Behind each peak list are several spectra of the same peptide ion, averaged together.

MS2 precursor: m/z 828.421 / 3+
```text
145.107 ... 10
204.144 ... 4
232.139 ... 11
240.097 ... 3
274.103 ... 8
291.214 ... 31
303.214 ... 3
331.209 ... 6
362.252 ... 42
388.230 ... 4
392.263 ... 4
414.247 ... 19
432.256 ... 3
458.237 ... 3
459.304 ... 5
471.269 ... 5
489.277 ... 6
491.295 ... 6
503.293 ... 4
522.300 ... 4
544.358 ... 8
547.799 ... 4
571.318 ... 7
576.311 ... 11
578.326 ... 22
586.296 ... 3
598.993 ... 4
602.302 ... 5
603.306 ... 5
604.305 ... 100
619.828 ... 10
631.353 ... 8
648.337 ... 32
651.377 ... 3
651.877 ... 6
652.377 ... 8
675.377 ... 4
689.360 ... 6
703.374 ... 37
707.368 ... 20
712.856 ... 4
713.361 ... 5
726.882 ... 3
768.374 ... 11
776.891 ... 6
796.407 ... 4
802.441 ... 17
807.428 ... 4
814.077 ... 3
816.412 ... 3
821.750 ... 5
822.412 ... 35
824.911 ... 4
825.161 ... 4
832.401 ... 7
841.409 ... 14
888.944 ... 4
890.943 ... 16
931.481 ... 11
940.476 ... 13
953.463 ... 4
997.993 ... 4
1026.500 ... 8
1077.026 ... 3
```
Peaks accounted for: [(291.214, "y1"), (362.252, "y2"), (491.295, "y3"), (578.326, "y4"), (707.368, "y5"), (547.799, "y7^2"), (576.311, "y8^2"), (619.828, "y9^2"), (648.337, "y10^2"), (712.856, "y11^2"), (776.891, "y12^2"), (841.409, "y13^2"), (890.943, "y14^2"), (940.476, "y15^2"), (997.993, "y16^2"), (1026.500, "y17^2"), (1077.026, "y18^2"), (232.139, "b1"), (331.209, "b2"), (432.256, "b3"), (489.277, "b4"), (604.305, "b5"), (703.374, "b6"), (802.441, "b7"), (931.481, "b8"), (888.944, "b15^2"), (953.463, "b16^2"), (689.360, "y5-H2O"), (768.374, "y12-NH3^2"), (832.401, "y13-H2O^2"), (414.247, "b3-H2O"), (471.269, "b4-H2O"), (586.296, "b5-H2O"), (204.144, "a1"), (303.214, "a2"), (675.377, "a6"), (274.103, "int TGD"), (388.230, "int K[iTRAQ4plex]D"), (145.107, "intact tag"), (713.361, "y11^2+i")]
Candidates, best first:
1. [iTRAQ4plex]-SVTGDVVEQEGSGK[iTRAQ4plex]DESEAK[iTRAQ4plex] [0.99]
Theoretical neutral mass: 2482.2400 Da; Share of listed intensity explained: 79%; Cleavages seen: 18 of 19

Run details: This one is from Plasmodium falciparum. The peptide ions were fragmented by HCD.